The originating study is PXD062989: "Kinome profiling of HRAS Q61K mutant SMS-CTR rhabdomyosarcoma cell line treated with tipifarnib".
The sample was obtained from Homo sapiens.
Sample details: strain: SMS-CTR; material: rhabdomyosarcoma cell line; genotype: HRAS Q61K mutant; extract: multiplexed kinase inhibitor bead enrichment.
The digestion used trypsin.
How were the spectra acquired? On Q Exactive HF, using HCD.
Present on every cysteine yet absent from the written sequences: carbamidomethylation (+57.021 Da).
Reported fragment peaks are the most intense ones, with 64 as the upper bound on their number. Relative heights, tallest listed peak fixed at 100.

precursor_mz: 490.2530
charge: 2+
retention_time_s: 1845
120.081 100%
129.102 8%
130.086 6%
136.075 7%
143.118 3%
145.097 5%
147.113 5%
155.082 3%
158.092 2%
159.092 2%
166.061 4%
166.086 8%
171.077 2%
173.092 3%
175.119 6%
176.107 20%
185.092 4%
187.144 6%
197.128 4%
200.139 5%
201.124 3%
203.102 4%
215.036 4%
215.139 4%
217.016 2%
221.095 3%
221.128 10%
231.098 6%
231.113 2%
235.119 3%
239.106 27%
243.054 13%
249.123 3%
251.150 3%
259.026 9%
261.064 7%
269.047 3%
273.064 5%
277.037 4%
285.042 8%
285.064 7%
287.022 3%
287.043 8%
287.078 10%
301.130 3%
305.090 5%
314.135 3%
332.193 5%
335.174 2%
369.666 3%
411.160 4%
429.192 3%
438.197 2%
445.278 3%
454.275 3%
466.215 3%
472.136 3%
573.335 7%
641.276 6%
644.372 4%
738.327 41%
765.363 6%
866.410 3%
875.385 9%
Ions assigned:
129.102	y1-H2O
765.363	y7
187.144	a2
130.086	y1-NH3
147.113	y1
197.128	b2-H2O
215.139	b2
466.215	y4
866.410	y8
335.174	y3
Putative IDs: {"LTAVEMGMK": "75%"}
Observed mass: 978.491 Da